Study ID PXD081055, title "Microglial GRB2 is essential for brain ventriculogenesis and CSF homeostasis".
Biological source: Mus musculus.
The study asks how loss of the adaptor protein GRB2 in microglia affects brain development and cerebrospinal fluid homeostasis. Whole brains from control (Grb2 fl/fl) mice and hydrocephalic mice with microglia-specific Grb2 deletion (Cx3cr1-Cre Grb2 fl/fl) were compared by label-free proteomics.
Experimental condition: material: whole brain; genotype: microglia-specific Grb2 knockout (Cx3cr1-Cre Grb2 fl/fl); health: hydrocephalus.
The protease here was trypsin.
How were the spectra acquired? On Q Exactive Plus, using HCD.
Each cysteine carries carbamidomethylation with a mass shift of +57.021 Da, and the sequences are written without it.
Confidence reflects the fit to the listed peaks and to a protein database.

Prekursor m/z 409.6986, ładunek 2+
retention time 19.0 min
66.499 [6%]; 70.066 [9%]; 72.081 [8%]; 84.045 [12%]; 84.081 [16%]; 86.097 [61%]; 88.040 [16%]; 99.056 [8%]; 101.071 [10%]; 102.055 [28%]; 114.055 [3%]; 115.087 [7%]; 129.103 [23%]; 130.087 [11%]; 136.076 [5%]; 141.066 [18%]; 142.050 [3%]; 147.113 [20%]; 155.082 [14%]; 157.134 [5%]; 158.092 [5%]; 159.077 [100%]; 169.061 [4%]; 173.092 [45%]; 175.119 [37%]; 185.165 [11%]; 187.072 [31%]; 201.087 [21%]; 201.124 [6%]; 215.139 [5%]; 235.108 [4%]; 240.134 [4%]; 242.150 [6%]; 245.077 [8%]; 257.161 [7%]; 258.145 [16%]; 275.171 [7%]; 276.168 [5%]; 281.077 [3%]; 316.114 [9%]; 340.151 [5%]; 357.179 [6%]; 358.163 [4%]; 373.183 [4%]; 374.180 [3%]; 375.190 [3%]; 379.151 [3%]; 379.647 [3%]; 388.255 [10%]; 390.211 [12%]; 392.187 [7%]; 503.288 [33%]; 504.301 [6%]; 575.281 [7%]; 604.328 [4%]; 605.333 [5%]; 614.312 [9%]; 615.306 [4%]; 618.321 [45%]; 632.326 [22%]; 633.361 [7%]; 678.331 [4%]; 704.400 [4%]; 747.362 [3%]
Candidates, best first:
1) DAEDLQK (99%)
PTMs: none; Calculated mass: 817.3818 Da; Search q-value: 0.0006; Order not fixed by the main ion series: D1-A2
Annotation:
66.499 [6%] = unknown; 70.066 [9%] = unknown; 72.081 [8%] = unknown; 84.045 [12%] = imm E-H2O; 84.081 [16%] = imm K-NH3; 86.097 [61%] = imm L/I; 88.040 [16%] = a1; 99.056 [8%] = unknown; 101.071 [10%] = imm Q; 102.055 [28%] = imm E; 114.055 [3%] = unknown; 115.087 [7%] = unknown; 129.103 [23%] = y1-H2O; 130.087 [11%] = y1-NH3; 136.076 [5%] = unknown; 141.066 [18%] = unknown; 142.050 [3%] = unknown; 147.113 [20%] = y1; 155.082 [14%] = unknown; 157.134 [5%] = unknown; 158.092 [5%] = unknown; 159.077 [100%] = a2; 169.061 [4%] = b2-H2O; 173.092 [45%] = internal AE-CO; 175.119 [37%] = unknown; 185.165 [11%] = unknown; 187.072 [31%] = b2; 201.087 [21%] = internal AE; 201.124 [6%] = unknown; 215.139 [5%] = unknown; 235.108 [4%] = unknown; 240.134 [4%] = unknown; 242.150 [6%] = internal LQ; 245.077 [8%] = internal ED; 257.161 [7%] = y2-H2O; 258.145 [16%] = y2-NH3; 275.171 [7%] = y2; 276.168 [5%] = unknown; 281.077 [3%] = unknown; 316.114 [9%] = b3; 340.151 [5%] = internal EDL-H2O; 357.179 [6%] = internal DLQ; 358.163 [4%] = internal EDL; 373.183 [4%] = unknown; 374.180 [3%] = unknown; 375.190 [3%] = unknown; 379.151 [3%] = unknown; 379.647 [3%] = unknown; 388.255 [10%] = y3; 390.211 [12%] = unknown; 392.187 [7%] = unknown; 503.288 [33%] = y4; 504.301 [6%] = unknown; 575.281 [7%] = unknown; 604.328 [4%] = unknown; 605.333 [5%] = unknown; 614.312 [9%] = y5-H2O; 615.306 [4%] = unknown; 618.321 [45%] = unknown; 632.326 [22%] = y5; 633.361 [7%] = unknown; 678.331 [4%] = unknown; 704.400 [4%] = unknown; 747.362 [3%] = unknown